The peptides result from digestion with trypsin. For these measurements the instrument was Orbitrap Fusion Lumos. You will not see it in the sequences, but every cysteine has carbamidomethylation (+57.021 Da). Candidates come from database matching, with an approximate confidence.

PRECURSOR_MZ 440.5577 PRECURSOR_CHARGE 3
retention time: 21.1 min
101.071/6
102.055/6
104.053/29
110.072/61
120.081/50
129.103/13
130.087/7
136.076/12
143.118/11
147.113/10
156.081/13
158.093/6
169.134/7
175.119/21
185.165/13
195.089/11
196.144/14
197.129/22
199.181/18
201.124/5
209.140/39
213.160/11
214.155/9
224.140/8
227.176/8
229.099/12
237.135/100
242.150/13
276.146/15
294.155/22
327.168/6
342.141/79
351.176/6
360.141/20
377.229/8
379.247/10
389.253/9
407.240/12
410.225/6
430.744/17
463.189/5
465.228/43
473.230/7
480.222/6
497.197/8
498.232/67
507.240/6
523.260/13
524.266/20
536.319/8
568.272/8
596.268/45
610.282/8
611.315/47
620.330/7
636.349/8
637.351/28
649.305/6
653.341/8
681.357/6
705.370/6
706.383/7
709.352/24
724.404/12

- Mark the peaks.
  342.14: y3; 498.23: y5; 611.32: y6; 724.40: y7; 237.14: b2; 465.23: b4; 596.27: b5; 709.35: b6; 480.22: y5-H2O; 706.38: y7-H2O; 209.14: a2; 568.27: a5; 681.36: a6; 169.13: int. VP-CO; 195.09: int. HG; 197.13: int. VP; 199.18: int. LI-CO; 227.18: int. LI; 229.10: int. PM; 294.16: int. GVH; 351.18: int. GVHG; 360.14: int. PMM; 407.24: int. IGVH; 102.06: imm. E; 104.05: imm. M; 110.07: imm. H

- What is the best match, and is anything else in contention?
  1. HVPMMLIGVHGE 0.99

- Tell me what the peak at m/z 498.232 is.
  m/z 498.232 corresponds to y5, i.e. the last 5 residues (GVHGE), charge 1+.